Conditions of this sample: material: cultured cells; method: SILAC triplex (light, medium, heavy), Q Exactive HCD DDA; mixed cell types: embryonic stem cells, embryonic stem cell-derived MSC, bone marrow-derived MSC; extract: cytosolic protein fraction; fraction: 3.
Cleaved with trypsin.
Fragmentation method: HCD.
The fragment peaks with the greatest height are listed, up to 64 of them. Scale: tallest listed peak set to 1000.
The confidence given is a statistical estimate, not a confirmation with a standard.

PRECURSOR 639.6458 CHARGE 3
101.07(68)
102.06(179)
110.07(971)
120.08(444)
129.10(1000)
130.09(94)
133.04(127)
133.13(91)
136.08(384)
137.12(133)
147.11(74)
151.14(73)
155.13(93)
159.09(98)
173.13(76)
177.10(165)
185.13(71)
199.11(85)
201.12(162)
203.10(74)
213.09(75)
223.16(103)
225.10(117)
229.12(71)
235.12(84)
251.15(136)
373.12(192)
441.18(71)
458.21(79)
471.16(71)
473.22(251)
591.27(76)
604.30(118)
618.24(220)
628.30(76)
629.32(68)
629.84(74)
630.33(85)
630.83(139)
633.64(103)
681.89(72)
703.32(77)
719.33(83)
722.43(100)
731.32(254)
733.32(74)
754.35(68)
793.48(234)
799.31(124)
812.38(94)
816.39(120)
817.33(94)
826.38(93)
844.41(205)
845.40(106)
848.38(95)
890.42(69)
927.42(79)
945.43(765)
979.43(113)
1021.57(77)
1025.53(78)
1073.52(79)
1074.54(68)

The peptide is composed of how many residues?
It has 16 residues.

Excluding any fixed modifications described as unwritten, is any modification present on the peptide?
No, none to report.

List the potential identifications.
HSDMFLLKPEDGREDK
Estimated confidence: 0.99

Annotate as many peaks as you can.
mz,ion
102.06,imm. E
110.07,imm. H
120.08,imm. F
129.10,y1-18
130.09,y1-17
147.11,y1
225.10,b2
471.16,b4
473.22,y8^2
604.30,y5
618.24,b5
633.64,prec-18^3
703.32,a6
719.33,y6
731.32,b6
826.38,b7-18
844.41,b7
848.38,y7
890.42,y15^2
927.42,y8-18
945.43,y8
1073.52,y9

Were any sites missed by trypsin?
1 found, after R13.

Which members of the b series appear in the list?
b2, b4, b5, b6 and b7.

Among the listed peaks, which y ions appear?
y1, y5, y6, y7, y8, y9 and y15.